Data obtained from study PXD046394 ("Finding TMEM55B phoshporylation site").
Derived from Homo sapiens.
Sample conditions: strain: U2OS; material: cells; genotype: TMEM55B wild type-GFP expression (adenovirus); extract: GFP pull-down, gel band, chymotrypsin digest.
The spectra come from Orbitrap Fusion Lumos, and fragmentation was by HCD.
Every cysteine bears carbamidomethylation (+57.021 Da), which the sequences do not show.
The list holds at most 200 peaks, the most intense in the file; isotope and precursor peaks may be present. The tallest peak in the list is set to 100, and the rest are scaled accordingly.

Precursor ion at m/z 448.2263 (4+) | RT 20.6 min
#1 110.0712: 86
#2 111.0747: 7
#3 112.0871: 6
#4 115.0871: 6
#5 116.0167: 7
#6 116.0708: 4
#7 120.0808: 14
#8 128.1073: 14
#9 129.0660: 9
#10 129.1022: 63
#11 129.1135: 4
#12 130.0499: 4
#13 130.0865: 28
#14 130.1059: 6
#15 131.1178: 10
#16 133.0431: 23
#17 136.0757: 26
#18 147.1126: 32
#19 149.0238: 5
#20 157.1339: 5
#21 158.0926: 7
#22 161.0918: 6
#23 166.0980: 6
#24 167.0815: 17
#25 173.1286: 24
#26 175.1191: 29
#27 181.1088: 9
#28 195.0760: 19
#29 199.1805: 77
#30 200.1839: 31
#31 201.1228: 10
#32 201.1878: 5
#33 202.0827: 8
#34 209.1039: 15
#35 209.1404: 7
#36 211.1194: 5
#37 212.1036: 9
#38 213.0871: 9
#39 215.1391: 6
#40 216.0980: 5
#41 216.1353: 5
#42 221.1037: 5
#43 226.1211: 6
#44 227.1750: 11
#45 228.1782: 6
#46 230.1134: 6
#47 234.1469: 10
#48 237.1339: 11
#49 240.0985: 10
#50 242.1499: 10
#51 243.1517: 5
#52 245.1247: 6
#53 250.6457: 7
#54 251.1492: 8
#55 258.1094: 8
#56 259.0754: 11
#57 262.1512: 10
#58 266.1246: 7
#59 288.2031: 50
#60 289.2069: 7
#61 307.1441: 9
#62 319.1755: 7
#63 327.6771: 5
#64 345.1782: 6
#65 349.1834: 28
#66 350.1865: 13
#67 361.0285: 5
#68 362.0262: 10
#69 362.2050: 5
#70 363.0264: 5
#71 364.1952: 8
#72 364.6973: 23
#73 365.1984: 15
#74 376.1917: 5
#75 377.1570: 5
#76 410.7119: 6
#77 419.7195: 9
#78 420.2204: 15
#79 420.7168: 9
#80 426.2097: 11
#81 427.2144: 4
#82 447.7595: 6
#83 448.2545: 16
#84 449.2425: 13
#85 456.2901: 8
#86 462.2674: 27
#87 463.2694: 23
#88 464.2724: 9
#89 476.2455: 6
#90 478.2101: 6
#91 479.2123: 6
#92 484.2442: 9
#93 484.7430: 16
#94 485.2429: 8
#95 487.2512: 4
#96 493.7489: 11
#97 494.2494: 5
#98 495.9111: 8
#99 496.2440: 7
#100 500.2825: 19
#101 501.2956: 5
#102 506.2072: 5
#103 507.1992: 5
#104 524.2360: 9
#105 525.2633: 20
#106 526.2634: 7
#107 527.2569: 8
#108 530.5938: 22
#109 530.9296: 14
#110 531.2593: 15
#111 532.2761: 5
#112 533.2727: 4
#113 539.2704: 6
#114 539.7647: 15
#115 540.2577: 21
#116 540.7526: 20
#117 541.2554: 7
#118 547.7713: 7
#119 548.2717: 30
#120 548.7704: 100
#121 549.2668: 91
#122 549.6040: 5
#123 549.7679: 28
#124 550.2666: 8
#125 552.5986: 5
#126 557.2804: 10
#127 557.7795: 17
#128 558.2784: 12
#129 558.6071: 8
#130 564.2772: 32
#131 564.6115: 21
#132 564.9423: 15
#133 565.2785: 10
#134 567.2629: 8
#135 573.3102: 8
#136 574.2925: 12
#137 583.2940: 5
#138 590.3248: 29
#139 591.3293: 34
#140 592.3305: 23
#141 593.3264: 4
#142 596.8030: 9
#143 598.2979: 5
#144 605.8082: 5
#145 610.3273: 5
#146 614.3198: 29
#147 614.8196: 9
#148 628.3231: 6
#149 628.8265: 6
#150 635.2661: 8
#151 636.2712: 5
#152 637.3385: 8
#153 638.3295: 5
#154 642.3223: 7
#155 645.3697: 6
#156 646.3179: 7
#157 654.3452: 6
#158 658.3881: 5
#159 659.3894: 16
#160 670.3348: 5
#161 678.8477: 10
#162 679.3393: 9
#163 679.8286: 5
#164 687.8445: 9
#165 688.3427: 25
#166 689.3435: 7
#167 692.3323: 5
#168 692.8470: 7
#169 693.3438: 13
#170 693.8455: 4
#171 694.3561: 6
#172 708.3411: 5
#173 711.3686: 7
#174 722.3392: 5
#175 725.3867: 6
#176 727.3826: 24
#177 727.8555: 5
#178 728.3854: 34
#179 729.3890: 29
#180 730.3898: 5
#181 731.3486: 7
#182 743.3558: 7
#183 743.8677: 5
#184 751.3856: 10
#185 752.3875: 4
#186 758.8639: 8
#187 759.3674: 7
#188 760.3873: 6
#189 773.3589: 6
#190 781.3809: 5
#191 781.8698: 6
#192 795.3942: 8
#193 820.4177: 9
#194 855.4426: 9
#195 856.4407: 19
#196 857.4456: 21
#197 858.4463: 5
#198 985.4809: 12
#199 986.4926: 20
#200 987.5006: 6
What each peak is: y1 +K (147.1126) | y3 +CL (420.2204) | y11++ (540.2577) | b2 +KS (216.1353) | b5++ +PLG (242.1499) | b8 +GGG (654.3452) | b8++ (327.6771) | b9 +G (711.3686) | b11 +SG (855.4426) | y1-H2O (129.1022) | y1-NH3 (130.0865) | y11-H2O++ (531.2593) | b6-NH3++ (262.1512) | b8-NH3 (637.3385) | b9-NH3 (694.3561) | b10-NH3 (781.3809) | C(cam) immonium (133.0431)
Assignment: KSPLGGGGGSGASSQAACLK
Match probability: 90%
Mods: only the fixed ones
Theoretical neutral mass: 1788.8788 Da
Error: -1.5 ppm
Share of listed intensity explained: 11%
Protein: Male-specific lethal 1 homolog (MSL1, Q68DK7)
Protein positions: 204-223
Measured neutral mass: 1788.876 Da
Order not shown by the fragments: K1-S2, P3-G5, S10-G11, A12-A17, C18-L19
Likely interfering peptide: LLQEQHQLSSR, charge 3, m/z 446.91; its peaks: y1 (175.1191) | b2 (227.1750) | y3 (349.1834) | y4 (462.2674) | y5 (590.3248) | y6 (727.3826)